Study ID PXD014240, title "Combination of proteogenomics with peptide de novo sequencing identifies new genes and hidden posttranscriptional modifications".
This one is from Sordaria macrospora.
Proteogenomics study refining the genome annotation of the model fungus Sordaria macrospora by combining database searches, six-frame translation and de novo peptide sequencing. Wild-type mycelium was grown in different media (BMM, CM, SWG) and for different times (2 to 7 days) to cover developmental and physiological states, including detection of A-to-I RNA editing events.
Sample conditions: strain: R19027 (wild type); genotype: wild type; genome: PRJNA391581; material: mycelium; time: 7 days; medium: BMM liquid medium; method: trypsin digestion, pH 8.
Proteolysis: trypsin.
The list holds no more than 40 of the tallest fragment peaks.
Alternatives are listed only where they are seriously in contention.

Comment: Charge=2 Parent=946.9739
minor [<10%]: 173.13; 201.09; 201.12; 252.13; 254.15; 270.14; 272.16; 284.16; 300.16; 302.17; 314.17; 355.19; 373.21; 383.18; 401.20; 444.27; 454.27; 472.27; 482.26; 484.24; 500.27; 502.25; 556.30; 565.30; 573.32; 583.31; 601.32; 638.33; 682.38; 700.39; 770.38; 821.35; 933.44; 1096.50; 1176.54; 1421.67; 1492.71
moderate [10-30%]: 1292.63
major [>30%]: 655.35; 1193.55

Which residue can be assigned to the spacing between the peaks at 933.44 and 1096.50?
Taking the difference yields 163.06, in agreement with tyrosine (Y), residue mass 163.06.

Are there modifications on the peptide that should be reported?
No, none to report.

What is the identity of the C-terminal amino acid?
R, arginine.

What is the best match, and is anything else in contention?
VTSLAEVPYYDPNAPTR
ID confidence: near certain
Other possibilities: none in contention

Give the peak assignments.
m/z 655.35: y6
m/z 770.38: y7 +D
m/z 933.44: y8 +Y
m/z 1096.50: y9 +Y
m/z 1193.55: y10 +P
m/z 1292.63: y11 +V
m/z 1421.67: y12 +E
m/z 1492.71: y13 +A
m/z 201.12: b2 +VT
m/z 472.27: b5 +SLA
m/z 601.32: b6 +E
m/z 700.39: b7 +V
m/z 638.33: y6-NH3
m/z 1176.54: y10-NH3
m/z 270.14: b3-H2O
m/z 454.27: b5-H2O
m/z 583.31: b6-H2O
m/z 682.38: b7-H2O
m/z 173.13: a2
m/z 573.32: a6
m/z 201.09: int(AE)
m/z 254.15: int(SLA-H2O)
m/z 272.16: int(SLA)
m/z 284.16: int(TSL-H2O)
m/z 300.16: int(AEV)
m/z 302.17: int(TSL)
m/z 314.17: int(LAE)
m/z 373.21: int(TSLA)

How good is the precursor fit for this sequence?
Against the calculated m/z of 946.9731, the error is +0.9 ppm.

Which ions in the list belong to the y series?
y6, y7, y8, y9, y10, y11, y12 and y13.

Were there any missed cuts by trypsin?
None were missed.

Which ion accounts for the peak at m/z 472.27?
m/z 472.27 corresponds to b5, i.e. the first 5 residues (VTSLA), charge 1+.